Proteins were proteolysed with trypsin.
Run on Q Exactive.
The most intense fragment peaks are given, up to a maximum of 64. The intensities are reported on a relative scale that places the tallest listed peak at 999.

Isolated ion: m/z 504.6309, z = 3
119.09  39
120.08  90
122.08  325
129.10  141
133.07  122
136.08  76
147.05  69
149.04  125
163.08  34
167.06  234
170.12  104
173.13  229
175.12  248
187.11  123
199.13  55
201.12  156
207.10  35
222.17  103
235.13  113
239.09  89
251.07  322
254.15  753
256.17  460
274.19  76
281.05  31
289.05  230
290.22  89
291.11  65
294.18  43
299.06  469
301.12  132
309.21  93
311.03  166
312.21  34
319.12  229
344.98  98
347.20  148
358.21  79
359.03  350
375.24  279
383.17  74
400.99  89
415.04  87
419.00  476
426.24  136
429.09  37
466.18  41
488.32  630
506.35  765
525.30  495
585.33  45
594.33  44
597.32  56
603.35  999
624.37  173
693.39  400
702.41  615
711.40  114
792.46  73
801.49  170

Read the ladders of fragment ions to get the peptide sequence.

With a charge of 3+, the precursor at m/z 504.6309 amounts to 1510.871 Da as a neutral molecule.

y series, C-terminal end first, starting from the mass of water plus a proton (19.018):
y1 175.12: +156.10 = R
y2 274.19: +99.07 = V
y3 375.24: +101.05 = T
y4 488.32: +113.08 = L/I
y5 603.35: +115.03 = D
y6 702.41: +99.06 = V
y7 801.49: +99.08 = V
Taking the last y ion from MH+ leaves 710.39 = a gap (residues unknown)

The b series is read from the N-terminus and starts from a proton (1.007):
b ion 525.30: +524.29 = a gap (residues unknown)
b ion 624.37: +99.07 = V
b ion 711.40: +87.03 = S

So far the sequence reads <gap 524.29>VSVVDLTVR, with masses in place of the unread parts. L = Leu or Ile.

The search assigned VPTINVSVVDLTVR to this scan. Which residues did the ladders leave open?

Gap 524.29 -> VPTIN (524.296)
Whole peptide: calculated 1510.872 Da, measured 1510.871.

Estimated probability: 0.98
Fragment ions: y5+ = 603.35, y4+ = 488.32, y6+ = 702.41, b5+ = 525.30, b7-H2O+ = 693.39, y3+ = 375.24, y1+ = 175.12, b6+ = 624.37, y7+ = 801.49, int. PTIN = 426.24, b7+ = 711.40, y3-NH3+ = 358.21, y2+ = 274.19, b8-H2O+ = 792.46, y5-H2O+ = 585.33